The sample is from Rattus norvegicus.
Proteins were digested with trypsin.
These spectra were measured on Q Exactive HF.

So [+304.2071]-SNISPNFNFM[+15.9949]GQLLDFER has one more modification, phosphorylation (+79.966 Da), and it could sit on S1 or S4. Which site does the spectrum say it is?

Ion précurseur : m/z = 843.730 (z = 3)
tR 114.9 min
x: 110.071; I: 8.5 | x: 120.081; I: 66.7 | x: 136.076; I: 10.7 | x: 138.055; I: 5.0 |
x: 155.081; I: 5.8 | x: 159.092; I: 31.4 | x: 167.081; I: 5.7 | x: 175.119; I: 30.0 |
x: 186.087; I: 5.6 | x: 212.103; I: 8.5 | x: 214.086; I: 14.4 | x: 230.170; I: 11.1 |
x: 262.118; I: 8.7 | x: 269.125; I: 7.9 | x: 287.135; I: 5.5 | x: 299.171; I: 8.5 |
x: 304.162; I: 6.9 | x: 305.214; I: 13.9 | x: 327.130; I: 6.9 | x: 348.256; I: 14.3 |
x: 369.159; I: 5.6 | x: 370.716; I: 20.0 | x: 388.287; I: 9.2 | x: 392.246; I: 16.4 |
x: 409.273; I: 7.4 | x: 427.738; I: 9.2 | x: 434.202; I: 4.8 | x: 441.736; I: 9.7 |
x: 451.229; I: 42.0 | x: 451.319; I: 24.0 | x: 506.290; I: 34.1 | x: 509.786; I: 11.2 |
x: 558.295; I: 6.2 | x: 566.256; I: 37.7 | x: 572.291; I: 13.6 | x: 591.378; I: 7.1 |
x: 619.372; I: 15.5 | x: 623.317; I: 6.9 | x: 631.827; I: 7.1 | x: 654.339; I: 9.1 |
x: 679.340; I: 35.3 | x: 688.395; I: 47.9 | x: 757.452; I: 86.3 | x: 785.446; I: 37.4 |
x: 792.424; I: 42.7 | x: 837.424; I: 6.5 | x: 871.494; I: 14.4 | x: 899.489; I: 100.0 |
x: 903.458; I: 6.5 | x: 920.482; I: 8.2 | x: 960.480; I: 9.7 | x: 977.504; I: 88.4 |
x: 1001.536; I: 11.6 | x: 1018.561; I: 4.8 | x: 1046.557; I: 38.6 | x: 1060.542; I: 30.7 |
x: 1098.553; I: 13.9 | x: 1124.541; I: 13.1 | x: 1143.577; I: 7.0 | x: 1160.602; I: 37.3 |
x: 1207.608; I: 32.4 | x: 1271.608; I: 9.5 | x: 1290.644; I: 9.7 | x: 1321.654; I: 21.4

ion(s): b(1) at 392.246, b(2) at 506.290 and b(3) at 619.372 | fits: S4 | does not fit: S1. Result: site S4, [+304.2071]-SNIS[+79.9663]PNFNFM[+15.9949]GQLLDFER.

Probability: 0.99
Peaks accounted for:
m/z 175.119: y(1)
m/z 304.162: y(2)
m/z 451.229: y(3)
m/z 566.256: y(4)
m/z 679.340: y(5)
m/z 792.424: y(6)
m/z 920.482: y(7)
m/z 977.504: y(8)
m/z 1124.541: y(9)
m/z 1271.608: y(10)
m/z 392.246: b(1)
m/z 506.290: b(2)
m/z 619.372: b(3)
m/z 287.135: y(2)-NH3
m/z 434.202: y(3)-NH3
m/z 903.458: y(7)-NH3
m/z 960.480: y(8)-NH3
m/z 1060.542: y(9)-CH4SO
m/z 1207.608: y(10)-CH4SO
m/z 1321.654: y(11)-CH4SO
m/z 688.395: b(4)-H3PO4
m/z 785.446: b(5)-H3PO4
m/z 899.489: b(6)-H3PO4
m/z 1046.557: b(7)-H3PO4
m/z 1160.602: b(8)-H3PO4
m/z 591.378: a(3)
m/z 186.087: int GQ
m/z 212.103: int PN
m/z 262.118: int NF
m/z 299.171: int GQL
m/z 120.081: Imm-F
m/z 305.214: whole tag